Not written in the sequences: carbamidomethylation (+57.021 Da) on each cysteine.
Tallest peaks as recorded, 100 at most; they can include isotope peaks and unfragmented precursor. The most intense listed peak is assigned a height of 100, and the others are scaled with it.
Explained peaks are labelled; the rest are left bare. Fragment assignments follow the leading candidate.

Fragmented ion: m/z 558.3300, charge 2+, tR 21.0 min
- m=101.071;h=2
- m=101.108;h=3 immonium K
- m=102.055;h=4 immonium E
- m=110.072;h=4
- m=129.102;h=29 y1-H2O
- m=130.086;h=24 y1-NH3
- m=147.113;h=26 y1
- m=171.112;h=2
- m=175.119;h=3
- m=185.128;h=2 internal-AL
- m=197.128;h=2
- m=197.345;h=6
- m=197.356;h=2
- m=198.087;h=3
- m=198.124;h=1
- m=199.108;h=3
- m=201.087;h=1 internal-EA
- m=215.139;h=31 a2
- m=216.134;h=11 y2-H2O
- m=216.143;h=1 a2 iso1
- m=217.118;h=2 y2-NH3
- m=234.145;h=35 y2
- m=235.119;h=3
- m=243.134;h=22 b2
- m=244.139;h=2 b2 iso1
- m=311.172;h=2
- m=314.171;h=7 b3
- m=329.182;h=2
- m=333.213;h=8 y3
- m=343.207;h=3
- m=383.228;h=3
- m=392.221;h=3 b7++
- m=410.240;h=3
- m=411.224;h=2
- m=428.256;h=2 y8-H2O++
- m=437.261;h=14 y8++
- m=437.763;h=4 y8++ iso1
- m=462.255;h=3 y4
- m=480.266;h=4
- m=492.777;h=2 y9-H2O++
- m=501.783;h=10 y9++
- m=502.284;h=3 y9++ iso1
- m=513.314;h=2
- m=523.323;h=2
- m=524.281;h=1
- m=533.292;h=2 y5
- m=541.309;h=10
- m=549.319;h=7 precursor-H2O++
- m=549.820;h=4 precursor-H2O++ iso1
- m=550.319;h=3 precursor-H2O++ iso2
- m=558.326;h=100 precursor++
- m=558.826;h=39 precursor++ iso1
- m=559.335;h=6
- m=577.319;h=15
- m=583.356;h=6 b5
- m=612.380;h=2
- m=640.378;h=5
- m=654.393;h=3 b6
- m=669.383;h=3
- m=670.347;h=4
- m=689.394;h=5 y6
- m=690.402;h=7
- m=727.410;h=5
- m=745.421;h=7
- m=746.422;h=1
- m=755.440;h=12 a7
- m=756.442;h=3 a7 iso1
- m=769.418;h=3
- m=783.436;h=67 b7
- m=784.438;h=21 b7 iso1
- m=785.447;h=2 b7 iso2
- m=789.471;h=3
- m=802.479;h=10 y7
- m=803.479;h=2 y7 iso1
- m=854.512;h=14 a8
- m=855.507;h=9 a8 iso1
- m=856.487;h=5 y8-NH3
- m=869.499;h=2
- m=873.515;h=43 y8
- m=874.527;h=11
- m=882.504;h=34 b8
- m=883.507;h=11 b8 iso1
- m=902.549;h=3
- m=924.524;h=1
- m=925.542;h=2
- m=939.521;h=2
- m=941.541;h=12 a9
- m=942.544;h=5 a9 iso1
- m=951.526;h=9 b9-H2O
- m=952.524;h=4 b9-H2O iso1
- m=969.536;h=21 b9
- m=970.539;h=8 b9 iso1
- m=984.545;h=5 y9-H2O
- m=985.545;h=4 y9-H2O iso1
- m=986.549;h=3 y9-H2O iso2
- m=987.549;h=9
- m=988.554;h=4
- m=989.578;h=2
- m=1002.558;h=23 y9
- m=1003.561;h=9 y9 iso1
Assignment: LEALRAEVSK
Estimated confidence: 0.90
Alternative assignments: none in contention
Formula: C48H86N14O16
Theoretical neutral mass: 1114.6346 Da
Precursor error: +9.7 ppm
Share of listed intensity explained: 82%
Protein match: Nuclear mitotic apparatus protein 1 (NUMA1, Q14980)
Order not fixed by the main ion series: none

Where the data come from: Sample organism: Homo sapiens. Experimental condition: strain: HEK293; material: cells; extract: total proteome; method: SILAC labelling; fraction: 11. Enzyme: trypsin. The fragmentation method was HCD.